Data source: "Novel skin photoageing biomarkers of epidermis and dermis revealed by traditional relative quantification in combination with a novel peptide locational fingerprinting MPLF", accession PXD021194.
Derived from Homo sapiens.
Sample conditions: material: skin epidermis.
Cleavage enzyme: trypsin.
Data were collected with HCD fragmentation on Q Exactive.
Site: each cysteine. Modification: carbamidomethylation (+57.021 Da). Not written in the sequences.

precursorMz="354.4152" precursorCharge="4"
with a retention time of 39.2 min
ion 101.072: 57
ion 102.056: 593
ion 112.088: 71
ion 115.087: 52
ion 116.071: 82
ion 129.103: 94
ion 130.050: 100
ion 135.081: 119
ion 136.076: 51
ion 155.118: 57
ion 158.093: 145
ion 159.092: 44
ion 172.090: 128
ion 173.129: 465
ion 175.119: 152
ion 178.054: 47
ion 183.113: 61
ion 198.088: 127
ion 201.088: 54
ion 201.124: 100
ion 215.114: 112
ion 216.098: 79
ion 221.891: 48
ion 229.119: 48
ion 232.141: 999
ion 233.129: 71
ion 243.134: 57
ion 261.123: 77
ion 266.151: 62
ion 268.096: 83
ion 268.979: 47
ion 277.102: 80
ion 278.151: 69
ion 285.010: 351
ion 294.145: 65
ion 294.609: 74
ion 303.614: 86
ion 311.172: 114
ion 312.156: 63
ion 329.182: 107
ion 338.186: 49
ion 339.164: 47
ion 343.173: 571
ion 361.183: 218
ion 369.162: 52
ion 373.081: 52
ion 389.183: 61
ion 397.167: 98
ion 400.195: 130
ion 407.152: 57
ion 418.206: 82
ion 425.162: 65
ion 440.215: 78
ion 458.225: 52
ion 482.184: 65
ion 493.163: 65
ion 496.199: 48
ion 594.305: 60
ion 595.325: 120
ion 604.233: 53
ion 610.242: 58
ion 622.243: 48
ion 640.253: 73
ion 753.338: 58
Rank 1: QSLEASLAETEGR plus an aluminium ion in place of three protons (+23.958 Da), site not determined
Match confidence: 90%
Taxon: Homo sapiens; Measured neutral mass: 1413.632 Da
Fragment matches:
| m/z | ion |
|---|---|
| 175.119 | y1 |
| 232.141 | y2 |
| 361.183 | y3 |
| 216.098 | b2 |
| 329.182 | b3 |
| 482.184 | b4 |
| 640.253 | b6 |
| 753.338 | b7 |
| 158.093 | y1-NH3 |
| 215.114 | y2-NH3 |
| 343.173 | y3-H2O |
| 172.090 | y3-H2O++ |
| 198.088 | b2-H2O |
| 311.172 | b3-H2O |
| 312.156 | b3-NH3 |
| 622.243 | b6-H2O |
| 101.072 | a1 |
| 173.129 | internal SL-CO |
| 183.113 | internal SL-H2O |
| 201.088 | internal AE |
| 201.124 | internal SL |
| 425.162 | internal SLE[+23.9581]A |
| 102.056 | imm E |
| 112.088 | imm R-NH3 |